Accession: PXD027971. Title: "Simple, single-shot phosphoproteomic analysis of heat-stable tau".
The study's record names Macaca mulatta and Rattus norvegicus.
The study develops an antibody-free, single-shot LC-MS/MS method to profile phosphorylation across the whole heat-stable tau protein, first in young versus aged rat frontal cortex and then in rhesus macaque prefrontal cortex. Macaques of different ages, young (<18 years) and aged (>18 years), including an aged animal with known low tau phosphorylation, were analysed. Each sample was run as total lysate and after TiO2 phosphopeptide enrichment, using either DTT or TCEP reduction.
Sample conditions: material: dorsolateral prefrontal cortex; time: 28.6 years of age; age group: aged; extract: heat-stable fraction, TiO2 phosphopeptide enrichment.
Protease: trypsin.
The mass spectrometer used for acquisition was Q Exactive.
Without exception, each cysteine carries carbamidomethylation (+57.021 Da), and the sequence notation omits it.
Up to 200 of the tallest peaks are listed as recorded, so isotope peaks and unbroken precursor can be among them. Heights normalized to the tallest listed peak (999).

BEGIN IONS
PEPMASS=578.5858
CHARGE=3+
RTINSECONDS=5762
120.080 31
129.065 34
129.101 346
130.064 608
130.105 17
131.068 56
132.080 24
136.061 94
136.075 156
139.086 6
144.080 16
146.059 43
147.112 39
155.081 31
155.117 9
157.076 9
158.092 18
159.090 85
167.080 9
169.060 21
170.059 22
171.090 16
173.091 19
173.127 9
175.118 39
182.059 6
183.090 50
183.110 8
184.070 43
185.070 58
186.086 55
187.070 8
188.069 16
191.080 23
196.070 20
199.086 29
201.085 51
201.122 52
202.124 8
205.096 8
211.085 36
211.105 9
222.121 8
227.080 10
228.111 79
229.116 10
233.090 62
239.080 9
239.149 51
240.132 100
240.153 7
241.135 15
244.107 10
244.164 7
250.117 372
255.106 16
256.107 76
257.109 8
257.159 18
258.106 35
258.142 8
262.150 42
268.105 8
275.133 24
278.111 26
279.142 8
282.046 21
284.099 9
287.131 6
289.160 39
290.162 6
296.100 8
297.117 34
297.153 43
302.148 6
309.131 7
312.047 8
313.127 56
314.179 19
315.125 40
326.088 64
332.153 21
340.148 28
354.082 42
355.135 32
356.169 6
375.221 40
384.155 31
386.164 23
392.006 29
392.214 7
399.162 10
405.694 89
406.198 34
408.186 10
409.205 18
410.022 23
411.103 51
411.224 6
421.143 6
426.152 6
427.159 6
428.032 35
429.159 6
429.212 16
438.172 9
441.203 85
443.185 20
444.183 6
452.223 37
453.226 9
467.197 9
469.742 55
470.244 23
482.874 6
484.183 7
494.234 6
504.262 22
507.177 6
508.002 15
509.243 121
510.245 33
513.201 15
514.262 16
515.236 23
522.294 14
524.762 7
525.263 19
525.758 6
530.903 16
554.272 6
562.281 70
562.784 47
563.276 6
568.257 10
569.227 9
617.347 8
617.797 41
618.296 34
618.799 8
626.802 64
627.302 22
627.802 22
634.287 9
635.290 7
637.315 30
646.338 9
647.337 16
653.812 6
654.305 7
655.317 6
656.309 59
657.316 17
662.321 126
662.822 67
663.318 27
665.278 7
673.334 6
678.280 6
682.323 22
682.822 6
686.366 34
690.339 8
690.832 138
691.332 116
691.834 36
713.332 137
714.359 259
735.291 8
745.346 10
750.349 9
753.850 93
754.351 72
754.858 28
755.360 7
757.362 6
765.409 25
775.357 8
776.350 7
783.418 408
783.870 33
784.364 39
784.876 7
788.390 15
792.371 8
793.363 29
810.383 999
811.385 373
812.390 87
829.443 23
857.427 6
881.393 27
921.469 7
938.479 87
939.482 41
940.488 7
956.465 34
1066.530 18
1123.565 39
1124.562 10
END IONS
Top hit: S(ph)WGAEGQKPGFGYGGR, probability 0.99
Monoisotopic mass: 1732.7359 Da
Intensity explained: 50%
Fragment ions: 120.080 -> immonium F; 129.065 -> GA internal; 136.075 -> immonium Y; 155.081 -> PG internal; 158.092 -> y1-NH3+; 159.090 -> immonium W; 169.060 -> EG-H2O internal; 173.091 -> AE-CO internal; 175.118 -> y1+; 186.086 -> GQ internal; 187.070 -> EG internal; 201.085 -> AE internal; 205.096 -> GF internal; 244.107 -> WG internal; 256.107 -> b2-H3PO4+; 257.109 -> b2-H3PO4+ iso1; 257.159 -> QK internal; 258.106 -> GAE internal; 278.111 -> GYG internal; 289.160 -> y3+; 290.162 -> y3+ iso1; 297.117 -> EGQ-H2O internal; 302.148 -> PGF internal; 313.127 -> b3-H3PO4+; 314.179 -> GQK internal; 315.125 -> EGQ internal; 326.088 -> a2+; 354.082 -> b2+; 386.164 -> AEGQ internal; 405.694 -> y8++; 406.198 -> y8++ iso1; 411.103 -> b3+; 444.183 -> WGAE internal; 452.223 -> y4+; 453.226 -> y4+ iso1; 469.742 -> y9++; 470.244 -> y9++ iso1; 509.243 -> y5+; 510.245 -> y5+ iso1; 513.201 -> b5-H3PO4+; 525.263 -> y10-NH3++; 562.281 -> y11++; 562.784 -> y11++ iso1; 617.797 -> y12-H2O++; 618.296 -> y12-H2O++ iso1; 618.799 -> y12-H2O++ iso2; 626.802 -> y12++; 627.302 -> y12++ iso1; 627.802 -> y12++ iso2; 653.812 -> y13-NH3++; 656.309 -> y6+; 657.316 -> y6+ iso1; 662.321 -> y13++; 662.822 -> y13++ iso1; 663.318 -> y13++ iso2; 682.323 -> y14-NH3++; 682.822 -> y14-NH3++ iso1; 690.832 -> y14++; 691.332 -> y14++ iso1; 691.834 -> y14++ iso2; 713.332 -> y7+; 775.357 -> y15-NH3++; 783.870 -> y15++; 784.364 -> y15++ iso1; 793.363 -> y8-NH3+; 810.383 -> y8+; 811.385 -> y8+ iso1; 812.390 -> y8+ iso2; 938.479 -> y9+; 939.482 -> y9+ iso1; 940.488 -> y9+ iso2; 1066.530 -> y10+; 1123.565 -> y11+; 1124.562 -> y11+ iso1